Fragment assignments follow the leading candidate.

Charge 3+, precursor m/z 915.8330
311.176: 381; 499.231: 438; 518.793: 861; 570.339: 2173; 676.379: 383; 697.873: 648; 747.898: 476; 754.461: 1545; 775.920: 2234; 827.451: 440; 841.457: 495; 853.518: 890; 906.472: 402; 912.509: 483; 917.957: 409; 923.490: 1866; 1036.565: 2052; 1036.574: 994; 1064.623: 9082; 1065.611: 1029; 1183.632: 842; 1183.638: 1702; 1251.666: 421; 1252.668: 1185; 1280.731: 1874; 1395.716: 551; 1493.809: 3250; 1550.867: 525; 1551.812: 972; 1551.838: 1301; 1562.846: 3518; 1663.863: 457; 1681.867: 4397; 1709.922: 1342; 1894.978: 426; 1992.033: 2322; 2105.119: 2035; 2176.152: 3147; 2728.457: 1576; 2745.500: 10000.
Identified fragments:
570.339	y5
754.461	y7 +LA
853.518	y8 +V
1064.623	y10 +PN
1252.668	y12 +GM
676.379	y13(2+) +V
1562.846	y15 +PN
1709.922	y16 +F
923.490	b8
1036.565	b9 +I
518.793	b9(2+)
1183.638	b10 +F
697.873	b12(2+) +PN
1493.809	b13 +V
775.920	b14(2+) +G
1681.867	b15 +M
1992.033	b18 +PNV
2105.119	b19 +L
2176.152	b20 +A
906.472	b8-NH3
1663.863	b15-H2O
2745.500	prec
499.231	int. PNVGM
Best match: RPWGVNNVIFPNVGMPNVLAPLQGR
Conf.: probable
PTMs: none
Elemental formula: C125H197N37O31S
Error: +2.7 ppm
Intensity explained: 81%
Cleavages seen: 11 of 24
Measured neutral mass: 2744.477 Da
Order taken from the database: R1-V8, P11-N12, P16-N17, P21-R25

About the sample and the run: Proteins extracted in SDT buffer at 95°C, FASP digestion with trypsin, peptides extracted with formic acid/acetonitrile into PEG-preloaded vials; nanoLC (RSLC, 2-column, 108 min) DDA on timsTOF HT. Digestion of the proteins employed trypsin. Measurements were performed with timsTOF HT as the instrument.